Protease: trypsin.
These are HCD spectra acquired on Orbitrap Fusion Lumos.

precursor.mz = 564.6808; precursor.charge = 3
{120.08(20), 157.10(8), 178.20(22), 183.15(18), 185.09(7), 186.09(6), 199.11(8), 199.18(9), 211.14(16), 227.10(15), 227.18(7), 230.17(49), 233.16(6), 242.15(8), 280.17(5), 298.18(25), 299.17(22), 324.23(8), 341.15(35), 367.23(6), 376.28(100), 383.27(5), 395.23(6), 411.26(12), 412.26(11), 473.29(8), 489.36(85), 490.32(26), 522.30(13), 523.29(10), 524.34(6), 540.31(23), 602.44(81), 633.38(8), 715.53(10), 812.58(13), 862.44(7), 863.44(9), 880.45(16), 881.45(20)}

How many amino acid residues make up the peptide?
Residues: 13.

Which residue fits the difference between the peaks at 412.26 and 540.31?
Gap 128.05: glutamine (Q), residue mass 128.06.

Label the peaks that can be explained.
376.28 -> y1 +K[TMT6plex], 489.36 -> y2 +L, 602.44 -> y3 +L, 715.53 -> y4 +L, 812.58 -> y5 +P, 186.09 -> b2 +QG, 299.17 -> b3 +L, 412.26 -> b4 +L, 540.31 -> b5 +Q, 880.45 -> b8 +PEN, 395.23 -> b4-NH3, 522.30 -> b5-H2O, 523.29 -> b5-NH3, 862.44 -> b8-H2O, 183.15 -> int. PL-CO, 199.11 -> int. PE-CO, 199.18 -> int. LL-CO, 211.14 -> int. PL, 227.10 -> int. PE, 227.18 -> int. LL, 242.15 -> int. LQ, 324.23 -> int. PLL, 341.15 -> int. PEN, 230.17 -> whole tag

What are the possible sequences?
QGLLQPENPLLLK[TMT6plex]
Confidence: 99%

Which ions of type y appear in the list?
y1, y2, y3, y4 and y5.

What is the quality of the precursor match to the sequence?
m/z (calc) = 564.6801; error = +1.3 ppm.

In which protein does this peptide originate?
Cytochrome P450 3A13 (Cyp3a13, Q64464), residues 480 to 492.

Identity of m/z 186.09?
Assignment for m/z 186.09: b2, i.e. the first 2 residues (QG), charge 1+.